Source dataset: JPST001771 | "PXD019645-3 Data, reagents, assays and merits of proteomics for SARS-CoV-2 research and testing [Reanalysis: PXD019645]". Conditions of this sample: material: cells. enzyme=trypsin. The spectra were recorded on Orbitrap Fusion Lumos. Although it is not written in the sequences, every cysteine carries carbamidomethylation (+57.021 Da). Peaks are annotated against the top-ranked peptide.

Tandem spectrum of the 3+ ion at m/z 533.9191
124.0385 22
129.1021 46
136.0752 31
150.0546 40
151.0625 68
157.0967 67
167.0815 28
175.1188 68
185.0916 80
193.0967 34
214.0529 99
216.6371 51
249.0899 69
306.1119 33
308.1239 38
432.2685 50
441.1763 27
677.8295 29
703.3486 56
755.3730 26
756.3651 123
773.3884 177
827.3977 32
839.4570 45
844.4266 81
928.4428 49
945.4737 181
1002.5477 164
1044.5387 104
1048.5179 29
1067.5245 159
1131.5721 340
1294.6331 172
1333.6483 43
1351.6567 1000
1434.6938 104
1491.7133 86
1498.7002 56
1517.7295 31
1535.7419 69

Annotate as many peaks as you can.
175.12: y1; 432.27: y3; 216.64: y3++; 773.39: y6; 844.43: y7; 945.47: y8; 1044.54: y9; 1131.57: y10; 1294.63: y11; 1351.66: y12; 1498.70: y13; 249.09: b2; 306.11: b3; 755.37: y6-H2O; 756.37: y6-NH3; 827.40: y7-NH3; 928.44: y8-NH3; 1333.65: y12-H2O; 1434.69: y13-CH4SO; 185.09: b2-CH4SO; 308.12: int. GYS; 136.08: imm Y

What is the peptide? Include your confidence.
TM[Oxidation]GYSVTAPEDTRR, probability 0.99

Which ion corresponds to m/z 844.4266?
It is y7 at m/z 844.4266: the last 7 residues (APEDTRR), charge 1+.

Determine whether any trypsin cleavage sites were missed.
The peptide has 1, after R13.

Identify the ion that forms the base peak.
Assignment for m/z 1351.6567: y12, i.e. the last 12 residues (GYSVTAPEDTRR), charge 1+.